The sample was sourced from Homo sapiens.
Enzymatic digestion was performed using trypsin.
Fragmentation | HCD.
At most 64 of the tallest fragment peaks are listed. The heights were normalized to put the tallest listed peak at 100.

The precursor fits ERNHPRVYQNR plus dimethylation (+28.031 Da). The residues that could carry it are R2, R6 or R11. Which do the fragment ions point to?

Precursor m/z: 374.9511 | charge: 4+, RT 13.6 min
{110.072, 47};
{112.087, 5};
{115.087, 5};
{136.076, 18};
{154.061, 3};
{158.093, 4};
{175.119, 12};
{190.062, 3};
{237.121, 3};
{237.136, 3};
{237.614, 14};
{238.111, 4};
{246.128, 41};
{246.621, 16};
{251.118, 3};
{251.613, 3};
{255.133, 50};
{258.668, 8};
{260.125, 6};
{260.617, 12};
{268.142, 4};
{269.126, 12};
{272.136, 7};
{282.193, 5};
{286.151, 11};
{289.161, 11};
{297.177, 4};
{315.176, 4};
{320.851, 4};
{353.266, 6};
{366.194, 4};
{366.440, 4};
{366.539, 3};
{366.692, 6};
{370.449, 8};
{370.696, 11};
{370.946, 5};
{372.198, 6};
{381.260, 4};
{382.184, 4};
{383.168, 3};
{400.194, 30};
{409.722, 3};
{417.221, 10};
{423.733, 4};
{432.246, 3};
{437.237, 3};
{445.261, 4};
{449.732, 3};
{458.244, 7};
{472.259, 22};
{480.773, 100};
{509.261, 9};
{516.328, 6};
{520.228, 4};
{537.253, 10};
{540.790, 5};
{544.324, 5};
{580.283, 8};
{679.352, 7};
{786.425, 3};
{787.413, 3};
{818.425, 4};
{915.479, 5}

The answer is R6, corresponding to ERNHPR[+28.0313]VYQNR. Agreement with b4++ at 269.126, b2 at 286.151 and y7++ at 480.773 is found for R6 but not for R2. ion(s): y1 at 175.119, y2 at 289.161 and y3 at 417.221 | fits: R6 | does not fit: R11.

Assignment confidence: 90%
Assigned peaks: imm H at 110.072, imm R-NH3 at 112.087, imm Y at 136.076, y1-NH3 at 158.093, y1 at 175.119, b4-H2O++ at 260.125, b4-NH3++ at 260.617, b2-H2O at 268.142, b4++ at 269.126, y2-NH3 at 272.136, internal PR[+28.0313] at 282.193, b2 at 286.151, y2 at 289.161, y7+++ at 320.851, y8+++ at 366.539, parent-H2O++++ at 370.449, parent-NH3++++ at 370.696, parent-NH3++++ isotope at 370.946, a3 at 372.198, internal PR[+28.0313]V at 381.260, b3-H2O at 382.184, b3-NH3 at 383.168, b3 at 400.194, b6++ at 409.722, y3 at 417.221, y6-NH3++ at 423.733, y6++ at 432.246, y7-NH3++ at 472.259, y7++ at 480.773, a4 at 509.261, b4-NH3 at 520.228, b4 at 537.253, b8++ at 540.790, internal PR[+28.0313]VY at 544.324, y4 at 580.283, y5 at 679.352, internal PR[+28.0313]VYQN at 786.425